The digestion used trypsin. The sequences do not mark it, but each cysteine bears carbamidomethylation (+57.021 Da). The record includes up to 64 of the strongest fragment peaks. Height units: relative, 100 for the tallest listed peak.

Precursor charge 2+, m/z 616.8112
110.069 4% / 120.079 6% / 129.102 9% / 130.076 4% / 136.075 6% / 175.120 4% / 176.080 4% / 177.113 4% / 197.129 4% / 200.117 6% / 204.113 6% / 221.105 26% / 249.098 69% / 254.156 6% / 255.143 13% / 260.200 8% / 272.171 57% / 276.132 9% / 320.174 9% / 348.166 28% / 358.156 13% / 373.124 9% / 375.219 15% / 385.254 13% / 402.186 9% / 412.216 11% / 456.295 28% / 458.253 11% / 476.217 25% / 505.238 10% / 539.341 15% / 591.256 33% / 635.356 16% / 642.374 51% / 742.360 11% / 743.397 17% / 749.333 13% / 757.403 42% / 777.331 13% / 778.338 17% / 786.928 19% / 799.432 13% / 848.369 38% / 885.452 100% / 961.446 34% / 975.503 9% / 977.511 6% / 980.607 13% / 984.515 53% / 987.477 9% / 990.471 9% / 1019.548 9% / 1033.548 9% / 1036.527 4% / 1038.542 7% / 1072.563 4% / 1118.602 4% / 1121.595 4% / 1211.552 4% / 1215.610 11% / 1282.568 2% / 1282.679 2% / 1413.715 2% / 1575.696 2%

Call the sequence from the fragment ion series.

Precursor m/z = 616.8112, charge = 2+, neutral mass = 1231.608 Da.

Reading the y ions from the C-terminus, with water plus a proton (19.018) as the start:
y1 175.120: +156.102 = R
y2 272.171: +97.051 = P
y3 385.254: +113.083 = L/I
y4 456.295: +71.041 = A
y5 642.374: +186.079 = W
y6 757.403: +115.029 = D
y7 885.452: +128.049 = Q
y8 984.515: +99.063 = V
From the last y ion to the intact peptide (MH+): 248.10 = a gap that could be F + T, or M(+15.99) + T

b ladder as read from the N-terminus, with a proton (1.007) as the base:
b2 249.098: +248.091 = a gap that could be M(+15.99) + T
b3 348.166: +99.068 = V
b4 476.217: +128.051 = Q
b5 591.256: +115.039 = D
b6 777.331: +186.075 = W
b7 848.369: +71.038 = A
b8 961.446: +113.077 = L/I
The whole peptide (MH+ - H2O) lies 253.16 above the last b ion, matching a gap that could be P + R

Combined: [gap 248.091]VQDWALPR. These steps give only the mass of each gap. Each L may be isoleucine.

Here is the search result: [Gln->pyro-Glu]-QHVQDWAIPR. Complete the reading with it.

Gap 248.091 -> [Gln->pyro-Glu]-QH (248.091)
Calculated mass 1231.610 Da; observed 1231.608 Da.

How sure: very high, 99%
Ions assigned: immonium H 110.07; y1 175.12; a2 221.11; b2 249.10; y2-NH3 255.14; y2 272.17; a3 320.17; b3 348.17; y3 385.25; y4 456.30; b4 476.22; b5 591.26; y5 642.37; a6 749.33; y6 757.40; b6 777.33; b7 848.37; y7 885.45; b8 961.45; y8 984.52; y9 1121.60